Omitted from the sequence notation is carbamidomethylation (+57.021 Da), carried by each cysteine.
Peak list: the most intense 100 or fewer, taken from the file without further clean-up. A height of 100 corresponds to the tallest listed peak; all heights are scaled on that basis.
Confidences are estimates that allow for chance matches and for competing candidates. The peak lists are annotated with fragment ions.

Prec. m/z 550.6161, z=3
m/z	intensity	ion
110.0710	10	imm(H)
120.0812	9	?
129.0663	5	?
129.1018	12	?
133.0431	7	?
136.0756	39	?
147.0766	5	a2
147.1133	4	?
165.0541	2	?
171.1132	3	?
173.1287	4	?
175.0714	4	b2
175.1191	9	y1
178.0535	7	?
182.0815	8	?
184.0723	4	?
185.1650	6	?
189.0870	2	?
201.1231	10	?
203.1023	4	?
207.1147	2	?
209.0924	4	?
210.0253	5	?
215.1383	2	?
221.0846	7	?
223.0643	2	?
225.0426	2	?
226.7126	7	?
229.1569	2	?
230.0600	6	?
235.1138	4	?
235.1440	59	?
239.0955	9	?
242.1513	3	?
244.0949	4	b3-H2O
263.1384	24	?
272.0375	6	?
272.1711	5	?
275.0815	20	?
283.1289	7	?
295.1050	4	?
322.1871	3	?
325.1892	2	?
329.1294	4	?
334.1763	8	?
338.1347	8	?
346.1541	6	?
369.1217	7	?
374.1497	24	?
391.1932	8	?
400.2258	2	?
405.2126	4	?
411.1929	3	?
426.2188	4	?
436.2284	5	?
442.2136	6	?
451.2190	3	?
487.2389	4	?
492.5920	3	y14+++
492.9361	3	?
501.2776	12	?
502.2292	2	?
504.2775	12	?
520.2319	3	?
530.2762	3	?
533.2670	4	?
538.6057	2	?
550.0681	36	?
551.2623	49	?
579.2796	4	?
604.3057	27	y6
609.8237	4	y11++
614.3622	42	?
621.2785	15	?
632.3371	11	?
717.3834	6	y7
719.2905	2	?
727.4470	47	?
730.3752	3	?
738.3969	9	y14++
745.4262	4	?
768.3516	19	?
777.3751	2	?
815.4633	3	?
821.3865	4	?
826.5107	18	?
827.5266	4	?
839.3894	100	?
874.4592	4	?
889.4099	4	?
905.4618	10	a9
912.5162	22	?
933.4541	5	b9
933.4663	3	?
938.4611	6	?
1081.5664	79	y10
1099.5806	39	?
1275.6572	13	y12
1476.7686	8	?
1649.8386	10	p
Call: SSSLGHLNHLGGSLDR
Probability correct: 65%
Other possibilities: -
Neutral mass: 1648.826 Da

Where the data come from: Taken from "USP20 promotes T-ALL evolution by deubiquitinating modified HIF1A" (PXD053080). Source organism: Homo sapiens. Proteins were subjected to digestion with trypsin. Acquired on Orbitrap Exploris 480. Fragments with a clear isotope pattern were recalculated as singly charged ions.